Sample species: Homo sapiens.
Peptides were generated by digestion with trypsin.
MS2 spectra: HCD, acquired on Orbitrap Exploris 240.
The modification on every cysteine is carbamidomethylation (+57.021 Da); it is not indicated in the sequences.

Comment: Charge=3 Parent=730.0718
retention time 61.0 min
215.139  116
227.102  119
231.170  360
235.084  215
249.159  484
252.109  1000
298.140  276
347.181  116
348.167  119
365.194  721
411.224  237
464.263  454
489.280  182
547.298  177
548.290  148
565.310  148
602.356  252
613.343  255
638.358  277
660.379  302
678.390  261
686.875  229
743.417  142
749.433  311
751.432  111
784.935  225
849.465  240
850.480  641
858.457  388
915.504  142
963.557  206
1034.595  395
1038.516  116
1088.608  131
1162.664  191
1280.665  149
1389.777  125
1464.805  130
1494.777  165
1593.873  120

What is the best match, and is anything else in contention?
1. NHLVTLPEAIHFLTEIEVL, probability 0.99

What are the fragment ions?
internal TL (215.139), internal PE (227.102), y2 (231.170), b2-NH3 (235.084), b2 (252.109), internal PEA (298.140), b3-H2O (347.181), b3-NH3 (348.167), b3 (365.194), internal LPEA (411.224), b4 (464.263), b5-H2O (547.298), b5-NH3 (548.290), b5 (565.310), b11++ (613.343), b6-H2O (660.379), b6 (678.390), b12++ (686.875), b13++ (743.417), b14-H2O++ (784.935), b15-H2O++ (849.465), b15++ (858.457), y8 (963.557), b10 (1088.608)

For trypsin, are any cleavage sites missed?
No missed sites.